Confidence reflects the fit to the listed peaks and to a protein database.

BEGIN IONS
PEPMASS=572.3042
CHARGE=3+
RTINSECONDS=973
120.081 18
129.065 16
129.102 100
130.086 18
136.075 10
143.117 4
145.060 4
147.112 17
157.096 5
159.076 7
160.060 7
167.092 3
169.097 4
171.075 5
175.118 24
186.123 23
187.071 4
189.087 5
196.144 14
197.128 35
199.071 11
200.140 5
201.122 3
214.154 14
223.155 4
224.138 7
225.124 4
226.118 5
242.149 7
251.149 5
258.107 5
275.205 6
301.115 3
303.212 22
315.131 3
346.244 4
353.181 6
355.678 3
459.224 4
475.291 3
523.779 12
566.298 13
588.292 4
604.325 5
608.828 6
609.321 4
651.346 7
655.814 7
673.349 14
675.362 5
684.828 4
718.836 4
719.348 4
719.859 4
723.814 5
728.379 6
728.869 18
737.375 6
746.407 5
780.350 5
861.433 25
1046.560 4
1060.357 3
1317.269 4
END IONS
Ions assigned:
y1 147.112
y2 275.205
y3 346.244
y4 475.291
y5 604.325
y6 675.362
y7 746.407
y8 861.433
y10 1046.560
y10++ 523.779
y12++ 608.828
y13++ 673.349
y14++ 737.375
b2 242.149
y1-H2O 129.102
y1-NH3 130.086
y14-H2O++ 728.379
y14-NH3++ 728.869
b2-H2O 224.138
b2-NH3 225.124
b3-NH3 353.181
b6-H2O 651.346
a2 214.154
precursor-H2O+++ 566.298
internal DAA 258.107
internal QEG 315.131
Interpretation: QIQEGLGKDAAEEAKK [near certain, 99%]
Modifications: none
Calculated monoisotopic mass: 1713.8897 Da
Precursor mass error: +0.6 ppm
Explained intensity: 52%
Cleavages seen: 12 of 15
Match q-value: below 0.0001
Protein: Large ribosomal subunit protein bL12c (rpl12, A0T0C0)
Protein's organism: Phaeodactylum tricornutum

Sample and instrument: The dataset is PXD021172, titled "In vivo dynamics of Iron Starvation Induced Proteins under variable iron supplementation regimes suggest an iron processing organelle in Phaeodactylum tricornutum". Taxon: Phaeodactylum tricornutum. The sample: material: cells. Protease for the digest: trypsin. Which instrument? Q Exactive Plus.